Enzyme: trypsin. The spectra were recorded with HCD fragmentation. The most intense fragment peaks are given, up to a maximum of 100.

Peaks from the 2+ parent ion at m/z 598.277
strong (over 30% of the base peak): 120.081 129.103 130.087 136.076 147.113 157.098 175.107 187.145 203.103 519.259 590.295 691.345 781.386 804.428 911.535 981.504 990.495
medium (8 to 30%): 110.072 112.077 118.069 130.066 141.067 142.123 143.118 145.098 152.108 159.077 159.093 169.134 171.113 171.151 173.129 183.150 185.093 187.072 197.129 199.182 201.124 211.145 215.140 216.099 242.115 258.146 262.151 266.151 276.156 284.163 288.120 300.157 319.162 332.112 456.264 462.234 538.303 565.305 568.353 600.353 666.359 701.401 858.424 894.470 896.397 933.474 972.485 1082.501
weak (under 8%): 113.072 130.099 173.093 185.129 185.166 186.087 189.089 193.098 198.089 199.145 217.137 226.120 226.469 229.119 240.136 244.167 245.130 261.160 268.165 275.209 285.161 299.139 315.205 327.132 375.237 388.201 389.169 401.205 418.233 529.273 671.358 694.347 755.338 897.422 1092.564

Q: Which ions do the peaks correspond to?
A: 147.113 (y(1) +K); 319.162 (y(3) +GD); 418.233 (y(4) +V); 565.305 (y(5) +F); 694.347 (y(6) +E); 896.397 (y(8) +SD); 171.113 (b(2) +LG); 300.157 (b(3) +E); 129.103 (y(1)-H2O); 130.087 (y(1)-NH3); 401.205 (y(4)-NH3); 143.118 (a(2)); 120.081 (imm(F))

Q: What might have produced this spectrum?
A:
1. LGESDEFVGDK | 98%

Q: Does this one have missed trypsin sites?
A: None.

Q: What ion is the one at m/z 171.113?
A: The annotation at m/z 171.113 is b(2), which stands for the first 2 residues (LG), charge 1+.